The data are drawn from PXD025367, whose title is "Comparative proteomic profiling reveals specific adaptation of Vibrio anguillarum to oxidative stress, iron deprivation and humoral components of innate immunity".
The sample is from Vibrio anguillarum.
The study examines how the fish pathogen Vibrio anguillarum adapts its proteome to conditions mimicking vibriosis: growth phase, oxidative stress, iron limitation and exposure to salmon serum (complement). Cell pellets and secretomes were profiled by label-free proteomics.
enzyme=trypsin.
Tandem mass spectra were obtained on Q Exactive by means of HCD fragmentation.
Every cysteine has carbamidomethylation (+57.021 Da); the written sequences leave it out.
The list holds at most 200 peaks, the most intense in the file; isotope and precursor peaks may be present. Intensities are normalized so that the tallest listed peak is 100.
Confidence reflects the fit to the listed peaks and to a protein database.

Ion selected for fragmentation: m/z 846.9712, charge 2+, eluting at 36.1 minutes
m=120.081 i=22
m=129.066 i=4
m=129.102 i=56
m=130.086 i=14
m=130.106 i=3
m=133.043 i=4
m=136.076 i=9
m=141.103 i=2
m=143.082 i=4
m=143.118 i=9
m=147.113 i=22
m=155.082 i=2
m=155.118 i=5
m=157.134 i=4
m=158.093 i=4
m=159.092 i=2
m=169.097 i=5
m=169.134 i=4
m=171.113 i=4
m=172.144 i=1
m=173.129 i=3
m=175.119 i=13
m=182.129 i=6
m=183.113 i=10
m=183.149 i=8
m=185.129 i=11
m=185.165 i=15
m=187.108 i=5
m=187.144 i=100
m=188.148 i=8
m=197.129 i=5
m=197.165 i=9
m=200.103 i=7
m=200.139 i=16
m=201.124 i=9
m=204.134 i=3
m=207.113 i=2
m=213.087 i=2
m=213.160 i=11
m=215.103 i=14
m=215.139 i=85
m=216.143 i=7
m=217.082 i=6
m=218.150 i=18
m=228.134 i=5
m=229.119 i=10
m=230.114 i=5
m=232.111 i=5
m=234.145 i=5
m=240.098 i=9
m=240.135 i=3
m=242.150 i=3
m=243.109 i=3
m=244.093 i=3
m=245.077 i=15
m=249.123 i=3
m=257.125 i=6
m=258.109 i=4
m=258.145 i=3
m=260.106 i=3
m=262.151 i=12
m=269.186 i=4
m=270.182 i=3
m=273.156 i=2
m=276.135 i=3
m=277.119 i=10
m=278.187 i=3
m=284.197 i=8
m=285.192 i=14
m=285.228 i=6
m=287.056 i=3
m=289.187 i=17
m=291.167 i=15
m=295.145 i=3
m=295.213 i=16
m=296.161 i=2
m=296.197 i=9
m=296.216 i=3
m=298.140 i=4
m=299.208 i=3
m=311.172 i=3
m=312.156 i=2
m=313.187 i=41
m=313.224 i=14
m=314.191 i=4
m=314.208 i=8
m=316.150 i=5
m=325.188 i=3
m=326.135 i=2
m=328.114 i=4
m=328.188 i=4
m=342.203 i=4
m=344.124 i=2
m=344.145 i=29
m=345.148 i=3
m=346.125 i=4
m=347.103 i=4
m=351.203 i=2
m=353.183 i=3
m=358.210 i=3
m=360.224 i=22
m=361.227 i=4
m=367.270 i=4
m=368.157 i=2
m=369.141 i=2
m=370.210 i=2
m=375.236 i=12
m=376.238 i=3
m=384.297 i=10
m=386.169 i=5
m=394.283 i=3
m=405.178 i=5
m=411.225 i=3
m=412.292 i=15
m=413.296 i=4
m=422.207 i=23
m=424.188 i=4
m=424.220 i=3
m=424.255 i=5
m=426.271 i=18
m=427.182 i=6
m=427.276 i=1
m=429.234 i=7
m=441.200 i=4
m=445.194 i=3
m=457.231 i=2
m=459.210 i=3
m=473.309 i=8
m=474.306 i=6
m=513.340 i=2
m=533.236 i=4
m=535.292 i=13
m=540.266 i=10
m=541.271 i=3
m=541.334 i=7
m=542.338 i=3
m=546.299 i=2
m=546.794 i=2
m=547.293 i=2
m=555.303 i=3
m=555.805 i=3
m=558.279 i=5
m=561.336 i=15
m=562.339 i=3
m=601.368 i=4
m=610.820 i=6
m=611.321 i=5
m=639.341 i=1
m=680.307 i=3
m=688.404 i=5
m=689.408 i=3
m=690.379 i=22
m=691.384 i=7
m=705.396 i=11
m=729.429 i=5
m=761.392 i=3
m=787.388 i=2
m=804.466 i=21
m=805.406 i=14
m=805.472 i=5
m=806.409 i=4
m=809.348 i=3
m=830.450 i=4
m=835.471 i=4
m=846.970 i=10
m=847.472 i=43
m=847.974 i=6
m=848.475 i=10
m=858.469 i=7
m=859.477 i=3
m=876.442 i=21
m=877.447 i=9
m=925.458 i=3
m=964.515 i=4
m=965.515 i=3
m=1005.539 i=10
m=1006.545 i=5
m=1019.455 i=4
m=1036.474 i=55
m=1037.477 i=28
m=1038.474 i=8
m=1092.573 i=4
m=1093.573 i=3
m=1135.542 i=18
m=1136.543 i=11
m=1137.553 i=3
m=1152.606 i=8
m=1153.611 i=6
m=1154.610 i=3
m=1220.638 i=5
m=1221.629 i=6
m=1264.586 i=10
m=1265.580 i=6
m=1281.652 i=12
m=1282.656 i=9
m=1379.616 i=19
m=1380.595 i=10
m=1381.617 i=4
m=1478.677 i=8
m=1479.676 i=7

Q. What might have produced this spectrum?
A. KALVEFFEQQIAAAK
ID confidence: confident, 99%
Lower-ranked matches: none

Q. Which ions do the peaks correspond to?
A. y1 +K (147.11); y2 +A (218.15); y3 +A (289.19); y4 +A (360.22); y5 +I (473.31); y6 +Q (601.37); y7 +Q (729.43); y8 +E (858.47); y9 +F (1005.54); y10 +F (1152.61); y11 +E (1281.65); b2 +KA (200.14); b3 +L (313.22); b4 +V (412.29); b5 +E (541.33); b6 +F (688.40); b7 +F (835.47); b8 +E (964.52); b9 +Q (1092.57); b10 +Q (1220.64); b10^2 (610.82); y1-H2O (129.10); y1-NH3 (130.09); y2-NH3 (201.12); b2-H2O (182.13); b2-NH3 (183.11); b3-H2O (295.21); b3-NH3 (296.20); b4-H2O (394.28); a2 (172.14); a3 (285.23); a4 (384.30); a5 (513.34); p^2 (846.97); internal ALV (284.20); internal QIA (313.19); internal LVE (342.20); internal EQQ-H2O (368.16); internal QQI (370.21); internal EQQ (386.17); internal FEQ (405.18); internal EFF (424.19); internal FEQQ (533.24); imm F (120.08); y1-H2O iso1 (130.11); b3-H2O iso1 (296.22); internal QIA iso1 (314.19); y4 iso1 (361.23); b4 iso1 (413.30); b5 iso1 (542.34); b10^2 iso1 (611.32); b6 iso1 (689.41); y8 iso1 (859.48); b8 iso1 (965.52); y9 iso1 (1006.55); b9 iso1 (1093.57); y10 iso1 (1153.61); y10 iso2 (1154.61); y11 iso1 (1282.66)
Another precursor seems to contribute: TLVDEVCADESVLSR, charge 2, m/z 846.91; its peaks: y1 (175.12); b2 (215.14); y2 (262.15); b3 (314.21); y3 (375.24); b4 (429.23); y4 (474.31); b5 (558.28); y5 (561.34); y6 (690.38); y7 (805.41); y8 (876.44); y9 (1036.47); y10 (1135.54); y11 (1264.59); y12 (1379.62); y13 (1478.68)